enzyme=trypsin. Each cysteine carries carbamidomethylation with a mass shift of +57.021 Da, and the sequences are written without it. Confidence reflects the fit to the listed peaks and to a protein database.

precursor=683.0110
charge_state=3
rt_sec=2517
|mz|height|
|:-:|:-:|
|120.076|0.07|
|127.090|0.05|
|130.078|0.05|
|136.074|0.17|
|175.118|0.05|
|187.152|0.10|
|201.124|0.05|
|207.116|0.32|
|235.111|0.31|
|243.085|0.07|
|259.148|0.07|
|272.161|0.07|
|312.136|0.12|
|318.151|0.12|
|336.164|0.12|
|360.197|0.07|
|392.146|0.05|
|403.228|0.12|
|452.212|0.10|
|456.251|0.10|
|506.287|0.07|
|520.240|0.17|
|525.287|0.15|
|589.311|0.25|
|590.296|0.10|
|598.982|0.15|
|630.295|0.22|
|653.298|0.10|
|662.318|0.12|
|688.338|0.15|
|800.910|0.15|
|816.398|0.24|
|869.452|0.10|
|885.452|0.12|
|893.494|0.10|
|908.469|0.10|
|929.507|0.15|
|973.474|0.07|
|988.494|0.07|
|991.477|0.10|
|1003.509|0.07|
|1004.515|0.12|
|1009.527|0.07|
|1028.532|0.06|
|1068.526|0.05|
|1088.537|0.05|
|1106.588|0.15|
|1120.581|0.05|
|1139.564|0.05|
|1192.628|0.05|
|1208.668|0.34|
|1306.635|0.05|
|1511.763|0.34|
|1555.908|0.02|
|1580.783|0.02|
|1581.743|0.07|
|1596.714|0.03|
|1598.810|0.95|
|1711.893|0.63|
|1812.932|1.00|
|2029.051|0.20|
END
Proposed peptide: AYTLSSTDYVLQYPNRR (confidence 90%)
Modified residues: none
Calculated monoisotopic mass: 2046.0171 Da
Precursor mass error: -2.9 ppm
Intensity explained: 56%
Order not fixed by the main ion series: S6-D8, Y9-R16
Fragment annotation:
136.074,imm Y
175.118,y1
201.124,LS internal
207.116,a2
235.111,b2
318.151,b3-H2O
336.164,b3
525.287,y4-NH3
816.398,y6-NH3
929.507,y7-NH3
988.494,y16++
1208.668,y9
1306.635,y10-NH3
1511.763,y12
1580.783,y13-H2O
1581.743,y13-NH3
1598.810,y13
1711.893,y14
1812.932,y15